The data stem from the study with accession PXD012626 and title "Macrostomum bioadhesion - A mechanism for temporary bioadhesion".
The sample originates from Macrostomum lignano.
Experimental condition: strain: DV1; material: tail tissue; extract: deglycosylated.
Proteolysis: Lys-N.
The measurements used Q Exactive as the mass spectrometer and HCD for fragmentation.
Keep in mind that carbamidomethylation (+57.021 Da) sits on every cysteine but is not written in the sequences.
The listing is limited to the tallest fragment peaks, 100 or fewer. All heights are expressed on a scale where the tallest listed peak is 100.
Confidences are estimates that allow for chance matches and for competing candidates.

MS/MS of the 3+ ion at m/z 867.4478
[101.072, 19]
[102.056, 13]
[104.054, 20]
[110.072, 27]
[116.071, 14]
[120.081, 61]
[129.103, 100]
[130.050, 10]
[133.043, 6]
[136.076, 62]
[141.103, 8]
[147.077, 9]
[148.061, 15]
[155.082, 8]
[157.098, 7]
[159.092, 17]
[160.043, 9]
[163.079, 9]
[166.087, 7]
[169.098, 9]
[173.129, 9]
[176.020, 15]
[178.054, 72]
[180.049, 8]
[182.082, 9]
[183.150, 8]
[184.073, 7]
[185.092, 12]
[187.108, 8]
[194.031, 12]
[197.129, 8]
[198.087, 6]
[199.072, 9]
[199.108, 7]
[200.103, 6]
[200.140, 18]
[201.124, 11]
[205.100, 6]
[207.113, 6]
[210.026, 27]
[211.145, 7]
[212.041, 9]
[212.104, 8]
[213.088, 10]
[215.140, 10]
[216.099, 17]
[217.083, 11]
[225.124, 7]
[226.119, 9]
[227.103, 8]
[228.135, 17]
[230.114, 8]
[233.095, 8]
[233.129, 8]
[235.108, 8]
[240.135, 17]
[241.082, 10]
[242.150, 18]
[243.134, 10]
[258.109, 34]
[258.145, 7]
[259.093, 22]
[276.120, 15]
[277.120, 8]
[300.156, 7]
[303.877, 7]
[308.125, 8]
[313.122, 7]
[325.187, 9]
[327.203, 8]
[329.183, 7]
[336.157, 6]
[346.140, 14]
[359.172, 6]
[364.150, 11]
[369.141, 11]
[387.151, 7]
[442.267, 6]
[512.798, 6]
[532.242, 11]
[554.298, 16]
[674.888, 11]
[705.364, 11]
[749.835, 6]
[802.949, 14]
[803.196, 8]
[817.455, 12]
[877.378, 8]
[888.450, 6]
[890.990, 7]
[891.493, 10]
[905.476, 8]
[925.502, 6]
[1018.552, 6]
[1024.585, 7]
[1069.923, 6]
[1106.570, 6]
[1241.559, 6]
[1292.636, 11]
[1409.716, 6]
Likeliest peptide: KAALEQRVQPLNIDGFSESQLQE
Conf.: 90%
Runners-up: none in contention
Modifications: none
Molecular formula: C112H182N32O39
Matched intensity: 21%
Backbone bonds with an ion: 8 of 22
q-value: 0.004
Neutral mass: 2599.322 Da
Residues whose order the peaks leave open: K1-A2, A3-Q9, P10-N12, I13-G15, S17-Q20
Peak annotations: y(1) (148.061), y(2) (276.120), b(2) (200.140), b(9) (1024.585), b(9)++ (512.798), b(12)++ (674.888), b(15)++ (817.455), b(16)++ (890.990), b(20)++ (1106.570), y(1)-H2O (130.050), y(2)-H2O (258.109), y(2)-NH3 (259.093), b(17)-H2O++ (925.502), immonium Q (101.072), immonium E (102.056), immonium F (120.081), b(16)++ M+1 (891.493)